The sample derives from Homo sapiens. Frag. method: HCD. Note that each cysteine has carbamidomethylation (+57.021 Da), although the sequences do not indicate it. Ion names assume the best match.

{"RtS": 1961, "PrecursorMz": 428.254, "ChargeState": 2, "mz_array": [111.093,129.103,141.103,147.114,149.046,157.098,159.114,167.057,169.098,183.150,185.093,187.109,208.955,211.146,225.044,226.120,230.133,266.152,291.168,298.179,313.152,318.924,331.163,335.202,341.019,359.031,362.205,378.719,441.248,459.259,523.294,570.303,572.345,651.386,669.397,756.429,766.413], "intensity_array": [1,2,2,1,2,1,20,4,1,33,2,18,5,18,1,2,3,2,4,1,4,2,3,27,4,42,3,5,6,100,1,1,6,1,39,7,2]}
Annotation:
* 459.26 = y(5)
* 669.40 = y(7)
* 183.15 = int PI-CO
* 335.20 = y(7)++
* 159.11 = a(2)
* 211.15 = int PI
* 187.11 = b(2)
* 756.43 = y(8)
* 441.25 = y(5)-H2O
* 572.35 = y(6)
* 378.72 = y(8)++
* 291.17 = y(3)
* 313.15 = int PAGS
* 230.13 = y(5)++
* 362.21 = y(4)
* 129.10 = y(1)-H2O
* 185.09 = int SP
* 266.15 = b(3)-H2O
* 226.12 = int PAG
* 169.10 = b(2)-H2O
* 298.18 = int SPI
* 523.29 = int PIPAGS
* 651.39 = y(7)-H2O
* 147.11 = y(1)
* 157.10 = int SP-CO
Possible peptides:
* VSPIPAGSK 0.99
PTMs: none; Chemical formula: C38H66N10O12; Source protein: Cytoplasmic dynein 1 light intermediate chain 1 (DYNC1LI1, Q9Y6G9); Precursor neutral mass: 854.493 Da